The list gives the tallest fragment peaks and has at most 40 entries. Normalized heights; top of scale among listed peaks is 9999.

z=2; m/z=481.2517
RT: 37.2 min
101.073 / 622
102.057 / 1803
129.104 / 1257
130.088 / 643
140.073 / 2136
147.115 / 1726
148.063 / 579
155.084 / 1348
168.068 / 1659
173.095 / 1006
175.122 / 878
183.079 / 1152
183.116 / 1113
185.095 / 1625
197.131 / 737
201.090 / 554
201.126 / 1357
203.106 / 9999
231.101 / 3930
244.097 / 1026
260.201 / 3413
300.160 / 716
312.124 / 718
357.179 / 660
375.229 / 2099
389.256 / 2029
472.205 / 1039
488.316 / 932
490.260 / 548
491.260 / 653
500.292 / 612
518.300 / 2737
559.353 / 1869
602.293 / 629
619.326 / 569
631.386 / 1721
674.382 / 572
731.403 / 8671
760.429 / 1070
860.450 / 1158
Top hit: TEGDALDLK
Estimated probability: 99%
Alternative assignments: none close
Mods: none | Elemental formula: C40H68N10O17 | Monoisotopic mass: 960.4764 Da | Precursor mass error: +12.9 ppm | Cleavages seen: 8 of 8 | Protein: L-lactate dehydrogenase (ldh, A0A2X0QQL6) | Protein positions: 46-54 | Neutral mass: 960.489 Da | Order not shown by the fragments: none
Matched peaks:
101.073 / 622 = n/a
102.057 / 1803 = Imm-E
129.104 / 1257 = y1-H2O
130.088 / 643 = y1-NH3
140.073 / 2136 = n/a
147.115 / 1726 = y1
148.063 / 579 = n/a
155.084 / 1348 = n/a
168.068 / 1659 = n/a
173.095 / 1006 = n/a
175.122 / 878 = n/a
183.079 / 1152 = n/a
183.116 / 1113 = n/a
185.095 / 1625 = n/a
197.131 / 737 = n/a
201.090 / 554 = n/a
201.126 / 1357 = n/a
203.106 / 9999 = a2
231.101 / 3930 = b2
244.097 / 1026 = int. GDA
260.201 / 3413 = y2
300.160 / 716 = int. DAL
312.124 / 718 = n/a
357.179 / 660 = n/a
375.229 / 2099 = y3
389.256 / 2029 = n/a
472.205 / 1039 = n/a
488.316 / 932 = y4
490.260 / 548 = n/a
491.260 / 653 = n/a
500.292 / 612 = n/a
518.300 / 2737 = n/a
559.353 / 1869 = y5
602.293 / 629 = n/a
619.326 / 569 = n/a
631.386 / 1721 = n/a
674.382 / 572 = y6
731.403 / 8671 = y7
760.429 / 1070 = n/a
860.450 / 1158 = y8

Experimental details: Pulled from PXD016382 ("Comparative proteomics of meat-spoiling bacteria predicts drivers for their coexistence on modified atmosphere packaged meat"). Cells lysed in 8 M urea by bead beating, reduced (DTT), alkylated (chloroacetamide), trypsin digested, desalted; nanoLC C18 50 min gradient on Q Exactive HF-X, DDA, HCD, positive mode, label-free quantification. Sample conditions: material: bacterial cells; medium: meat simulation medium; time: exponential growth phase. The protein sample was treated with trypsin for digestion. Instrument: Q Exactive HF-X, HCD.